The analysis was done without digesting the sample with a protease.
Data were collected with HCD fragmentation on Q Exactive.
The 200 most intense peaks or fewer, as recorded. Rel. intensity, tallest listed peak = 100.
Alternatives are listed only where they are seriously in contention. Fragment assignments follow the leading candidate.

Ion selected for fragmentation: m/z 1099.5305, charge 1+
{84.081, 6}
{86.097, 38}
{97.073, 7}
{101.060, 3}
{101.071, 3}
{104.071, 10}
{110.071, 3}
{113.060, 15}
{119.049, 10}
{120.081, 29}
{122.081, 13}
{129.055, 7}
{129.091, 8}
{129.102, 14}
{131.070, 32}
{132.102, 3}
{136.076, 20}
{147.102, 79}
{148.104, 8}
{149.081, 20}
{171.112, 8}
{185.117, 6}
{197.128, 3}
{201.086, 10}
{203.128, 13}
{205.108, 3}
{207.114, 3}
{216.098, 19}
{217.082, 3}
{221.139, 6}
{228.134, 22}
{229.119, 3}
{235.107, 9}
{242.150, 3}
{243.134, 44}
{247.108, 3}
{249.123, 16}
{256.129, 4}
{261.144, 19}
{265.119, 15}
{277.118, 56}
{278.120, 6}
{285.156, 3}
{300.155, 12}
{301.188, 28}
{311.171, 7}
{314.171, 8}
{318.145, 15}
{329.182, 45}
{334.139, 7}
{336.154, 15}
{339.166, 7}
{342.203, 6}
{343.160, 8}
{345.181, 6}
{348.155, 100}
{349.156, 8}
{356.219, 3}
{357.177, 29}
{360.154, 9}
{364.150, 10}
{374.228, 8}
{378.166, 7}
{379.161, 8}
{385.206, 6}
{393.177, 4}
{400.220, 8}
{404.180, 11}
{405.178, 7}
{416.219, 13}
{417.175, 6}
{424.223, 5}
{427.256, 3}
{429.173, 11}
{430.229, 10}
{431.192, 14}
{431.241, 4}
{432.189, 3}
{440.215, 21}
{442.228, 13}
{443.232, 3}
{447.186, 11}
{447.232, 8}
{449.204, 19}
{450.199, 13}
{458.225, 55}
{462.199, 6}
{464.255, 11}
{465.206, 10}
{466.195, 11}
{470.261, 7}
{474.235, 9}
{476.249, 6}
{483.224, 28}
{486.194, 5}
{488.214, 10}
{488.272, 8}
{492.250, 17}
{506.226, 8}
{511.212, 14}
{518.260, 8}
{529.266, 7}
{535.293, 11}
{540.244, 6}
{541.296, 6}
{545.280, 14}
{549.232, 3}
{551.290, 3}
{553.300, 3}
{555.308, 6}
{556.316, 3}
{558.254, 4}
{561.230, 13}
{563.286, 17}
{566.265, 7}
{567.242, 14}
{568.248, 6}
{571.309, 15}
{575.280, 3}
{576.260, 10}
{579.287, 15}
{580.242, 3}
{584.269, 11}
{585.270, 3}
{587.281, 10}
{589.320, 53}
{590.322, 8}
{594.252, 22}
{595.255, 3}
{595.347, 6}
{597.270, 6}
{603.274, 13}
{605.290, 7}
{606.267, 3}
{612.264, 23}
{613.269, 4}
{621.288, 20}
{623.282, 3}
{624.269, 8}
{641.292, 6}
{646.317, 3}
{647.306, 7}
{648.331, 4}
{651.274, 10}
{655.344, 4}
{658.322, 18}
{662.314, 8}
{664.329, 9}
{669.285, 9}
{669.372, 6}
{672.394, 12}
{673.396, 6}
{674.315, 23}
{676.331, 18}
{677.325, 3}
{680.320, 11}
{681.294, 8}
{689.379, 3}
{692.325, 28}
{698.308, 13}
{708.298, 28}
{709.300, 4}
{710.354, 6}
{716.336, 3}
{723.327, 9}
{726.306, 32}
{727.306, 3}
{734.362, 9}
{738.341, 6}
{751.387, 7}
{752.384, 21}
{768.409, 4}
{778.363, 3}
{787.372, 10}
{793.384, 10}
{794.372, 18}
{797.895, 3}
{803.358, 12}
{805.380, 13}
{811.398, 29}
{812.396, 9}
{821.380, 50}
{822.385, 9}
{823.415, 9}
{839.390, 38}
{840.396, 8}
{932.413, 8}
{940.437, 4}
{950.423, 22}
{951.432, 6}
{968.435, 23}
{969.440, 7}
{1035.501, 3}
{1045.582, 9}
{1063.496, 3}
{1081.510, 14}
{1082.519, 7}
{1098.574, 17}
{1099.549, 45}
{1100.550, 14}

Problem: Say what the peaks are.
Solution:
- 132.102: y1
- 261.144: y2
- 374.228: y3
- 431.241: y4
- 488.272: y5
- 589.320: y6
- 752.384: y7
- 823.415: y8
- 277.118: b2
- 348.155: b3
- 511.212: b4
- 612.264: b5
- 669.285: b6
- 726.306: b7
- 839.390: b8
- 968.435: b9
- 243.134: y2-H2O
- 356.219: y3-H2O
- 470.261: y5-H2O
- 571.309: y6-H2O
- 734.362: y7-H2O
- 594.252: b5-H2O
- 651.274: b6-H2O
- 708.298: b7-H2O
- 821.380: b8-H2O
- 950.423: b9-H2O
- 249.123: a2
- 483.224: a4
- 584.269: a5
- 641.292: a6
- 698.308: a7
- 811.398: a8
- 940.437: a9
- 1081.510: p-H2O
- 216.098: int(TGG)
- 228.134: int(GGL)
- 300.155: int(GLE)
- 318.145: int(AYT-H2O)
- 329.182: int(TGGL)
- 336.154: int(AYT)
- 357.177: int(GGLE)
- 364.150: int(EAY)
- 379.161: int(YTGG)
- 393.177: int(AYTG)
- 86.097: Imm-L/I
- 120.081: Imm-F
- 136.076: Imm-Y
- 278.120: b2+i
- 349.156: b3+i
- 585.270: a5+i
- 590.322: y6+i
- 595.255: b5-H2O+i
- 613.269: b5+i
- 709.300: b7-H2O+i
- 727.306: b7+i
- 812.396: a8+i
- 822.385: b8-H2O+i
- 840.396: b8+i
- 951.432: b9-H2O+i
- 969.440: b9+i
- 1082.519: p-H2O+i

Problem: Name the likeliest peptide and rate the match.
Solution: FEAYTGGLEL (confident)

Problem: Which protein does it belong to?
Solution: ATP-dependent 6-phosphofructokinase, muscle type (PFKM, P08237), residues 499 to 508.

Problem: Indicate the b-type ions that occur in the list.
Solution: b2, b3, b4, b5, b6, b7, b8 and b9.

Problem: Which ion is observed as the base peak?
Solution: m/z 348.155 is identified as b3, representing the first 3 residues (FEA), charge 1+.

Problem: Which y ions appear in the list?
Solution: y1, y2, y3, y4, y5, y6, y7 and y8.